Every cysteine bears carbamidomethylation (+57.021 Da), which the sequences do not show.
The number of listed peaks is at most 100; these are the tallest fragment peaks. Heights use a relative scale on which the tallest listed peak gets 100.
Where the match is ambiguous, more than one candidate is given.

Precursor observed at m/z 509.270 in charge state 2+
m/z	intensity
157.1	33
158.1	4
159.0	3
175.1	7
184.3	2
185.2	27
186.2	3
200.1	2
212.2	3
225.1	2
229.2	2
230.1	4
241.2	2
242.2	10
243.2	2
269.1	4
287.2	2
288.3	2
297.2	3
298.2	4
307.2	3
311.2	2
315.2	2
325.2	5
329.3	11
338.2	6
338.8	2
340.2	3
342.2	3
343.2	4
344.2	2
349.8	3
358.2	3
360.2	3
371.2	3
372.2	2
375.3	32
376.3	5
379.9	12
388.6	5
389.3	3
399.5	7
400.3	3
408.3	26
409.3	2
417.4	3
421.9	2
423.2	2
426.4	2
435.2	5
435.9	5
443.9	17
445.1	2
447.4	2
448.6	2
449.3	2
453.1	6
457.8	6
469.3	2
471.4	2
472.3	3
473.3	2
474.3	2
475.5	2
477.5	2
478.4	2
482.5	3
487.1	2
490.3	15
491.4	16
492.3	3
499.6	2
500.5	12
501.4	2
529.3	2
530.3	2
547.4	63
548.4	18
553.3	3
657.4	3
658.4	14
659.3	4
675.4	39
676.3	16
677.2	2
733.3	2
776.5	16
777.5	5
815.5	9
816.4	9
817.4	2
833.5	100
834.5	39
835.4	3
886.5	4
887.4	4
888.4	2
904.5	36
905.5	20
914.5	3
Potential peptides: {"LAGTQGDSLR": "99%"}
Mods: none | Molecular formula: C41H72N14O16 | Monoisotopic mass: 1016.5251 Da | Bond coverage: 9 of 9 | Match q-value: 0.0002 | Neutral mass: 1016.525 Da | Residues whose order the peaks leave open: none
Explained peaks: a2 or y1-H2O = 157.1, y1 = 175.1, b2 = 185.2, b3 = 242.2, y2 = 288.3, a4 = 315.2, b4-H2O = 325.2, y6-H2O²⁺ = 329.3, b4 = 343.2, y3-NH3 = 358.2, y3 = 375.3, y3 isotope = 376.3, y7-H2O²⁺ = 379.9, y8-H2O²⁺ = 408.3, y9-H2O²⁺ = 443.9, b5 = 471.4, y4-H2O = 472.3, y4 = 490.3, p-H2O²⁺ = 500.5, y5 = 547.4, y5 isotope = 548.4, y6-H2O = 657.4, y6-NH3 = 658.4, y6-NH3 isotope = 659.3, y6 = 675.4, y6 isotope = 676.3, y7 = 776.5, y7 isotope = 777.5, y8-H2O or a9 = 815.5, y8 = 833.5, y8 isotope = 834.5, y9-H2O = 886.5, y9-NH3 = 887.4, y9-NH3 isotope = 888.4, y9 = 904.5, y9 isotope = 905.5

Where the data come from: An anaerobic enrichment culture dominated by Acetobacterium wieringae (with a minor Comamonas sp.) was grown on H2/bicarbonate with or without isoprene to find proteins involved in isoprene reduction to methylbutene. Label-free comparative metaproteomics of replicate cultures from both conditions was combined with metagenome-assembled genomes. Sample conditions: organism: enrichment culture (Acetobacterium wieringae and Comamonas sp.); material: cells; medium: H2/bicarbonate minimal medium; treatment: isoprene; time: 10 days. The sample was digested using trypsin. The spectra come from Orbitrap Fusion Lumos, and fragmentation was by HCD. Fragment m/z values are accurate only to about 0.5.